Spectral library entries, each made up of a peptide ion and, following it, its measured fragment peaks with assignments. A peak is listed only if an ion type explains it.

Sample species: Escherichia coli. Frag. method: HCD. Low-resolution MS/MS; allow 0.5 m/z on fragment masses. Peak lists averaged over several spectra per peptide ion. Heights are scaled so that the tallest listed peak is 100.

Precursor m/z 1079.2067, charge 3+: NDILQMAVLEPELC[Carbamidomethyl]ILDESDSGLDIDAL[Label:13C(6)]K
230.04	50	b2
337.29	45	y3
343.12	75	b3
452.37	95	y4
456.32	41	b4
680.41	65	y6
715.29	70	b6
786.40	56	b7
850.55	63	y8
867.47	39	b8-H2O
885.44	66	b8 or y16²⁺
937.66	60	y9
1052.60	65	y10
1139.62	94	y11
1140.54	38	y11 M+1
1268.57	36	y12
1383.66	100	y13
1384.74	50	y13 M+1
1496.72	75	y14
1497.79	56	y14 M+1
Confidence in the match: very strong

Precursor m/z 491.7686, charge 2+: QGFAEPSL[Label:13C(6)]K
266.22	13	y2
316.17	35	b3-NH3
333.16	6	b3
335.17	7	y3-H2O
353.27	10	y3
386.17	11	b4-H2O
387.21	18	b4-NH3
399.42	9	y7²⁺
404.26	7	b4
450.34	100	y4
451.32	19	y4 M+1
482.95	81	precursor-H2O²⁺
515.31	30	b5-H2O
516.30	11	b5-H2O M+1
579.41	21	y5
580.27	5	y5 M+1
650.41	43	y6
651.38	12	y6 M+1
699.40	15	b7-H2O
700.47	8	b7-H2O M+1
797.56	24	y7
798.49	5	y7 M+1
854.49	15	y8
Confidence in the match: very strong

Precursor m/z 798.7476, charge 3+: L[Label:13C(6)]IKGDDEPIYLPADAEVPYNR
437.84	25	b8²⁺
549.33	46	y4
550.31	13	y4 M+1
566.50	28	y10²⁺
648.38	30	y5 or b6
777.44	31	y6 or b7
848.48	22	y7
849.49	8	y7 M+1
874.47	4	b8
963.49	26	y8
964.49	10	y8 M+1
987.58	33	b9
988.60	16	b9 M+1
1034.54	17	y9
1035.52	12	y9 M+1
1113.63	5	y10-H2O
1131.58	100	y10
1132.58	60	y10 M+1
1150.65	28	b10
1151.71	17	b10 M+1
1244.64	6	y11
1263.68	16	b11
1264.72	10	b11 M+1
Confidence in the match: very strong

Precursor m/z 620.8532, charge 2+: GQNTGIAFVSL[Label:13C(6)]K
266.19	17	y2
283.13	14	b3-NH3
300.16	14	b3
353.29	47	y3
384.19	10	b4-NH3
401.20	13	b4
452.30	29	y4
453.28	10	y4 M+1
599.42	35	y5
670.46	85	y6
671.48	16	y6 M+1
772.42	10	b8-NH3
783.54	23	y7
789.40	58	b8
790.39	25	b8 M+1
840.58	100	y8
841.64	21	y8 M+1
941.63	46	y9
942.59	14	y9 M+1
1037.67	18	y10-H2O
1055.71	82	y10
1056.71	31	y10 M+1
1076.59	22	b11-H2O
Confidence in the match: very strong